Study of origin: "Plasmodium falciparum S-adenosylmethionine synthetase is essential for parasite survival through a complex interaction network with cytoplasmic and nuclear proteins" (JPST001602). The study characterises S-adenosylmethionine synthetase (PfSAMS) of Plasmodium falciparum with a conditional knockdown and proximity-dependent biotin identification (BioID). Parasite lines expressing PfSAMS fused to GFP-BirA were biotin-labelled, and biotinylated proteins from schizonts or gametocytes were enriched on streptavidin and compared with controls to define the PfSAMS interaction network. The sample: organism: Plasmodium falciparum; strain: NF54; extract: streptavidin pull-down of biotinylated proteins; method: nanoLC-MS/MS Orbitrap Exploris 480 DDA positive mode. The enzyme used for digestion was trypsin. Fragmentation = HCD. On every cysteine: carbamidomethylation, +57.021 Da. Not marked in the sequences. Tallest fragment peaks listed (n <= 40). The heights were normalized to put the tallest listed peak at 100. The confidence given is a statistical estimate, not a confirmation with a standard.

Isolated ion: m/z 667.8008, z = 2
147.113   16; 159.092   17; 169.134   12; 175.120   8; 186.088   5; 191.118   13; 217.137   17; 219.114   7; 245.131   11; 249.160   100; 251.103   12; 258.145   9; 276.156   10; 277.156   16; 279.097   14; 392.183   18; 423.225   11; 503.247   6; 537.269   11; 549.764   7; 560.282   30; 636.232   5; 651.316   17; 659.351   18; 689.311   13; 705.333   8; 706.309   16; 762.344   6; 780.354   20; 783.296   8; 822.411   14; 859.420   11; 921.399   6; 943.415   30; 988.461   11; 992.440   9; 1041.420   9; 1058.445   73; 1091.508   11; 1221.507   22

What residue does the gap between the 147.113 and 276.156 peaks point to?
The gap amounts to 129.043; the matching residue is glutamate (E) at residue mass 129.043.

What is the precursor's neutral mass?
Using (m/z − 1.00728) × 2, the mass is 1333.587 Da.

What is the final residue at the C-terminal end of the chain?
It is lysine (K).

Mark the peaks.
y1 +K (147.113), y2 +E (276.156), y3 +F (423.225), y4 +N (537.269), y5 +N (651.316), y6 +E (780.354), y7 +Y (943.415), y8 +D (1058.445), y9 +Y (1221.507), b2 +LY (277.156), b3 +D (392.183), y2-H2O (258.145), y6-H2O (762.344), a2 (249.160), int(YD-CO) (251.103), int(YD) (279.097)

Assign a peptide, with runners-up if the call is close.
LYDYENNFEK
Chance of being right: 99%
Lower-ranked matches: n/a
Probable co-eluting peptide: IMVANTPMDTDK (2+), giving b2 (245.131), y6 (706.309), y8 (921.399), y9 (992.440), y10 (1091.508)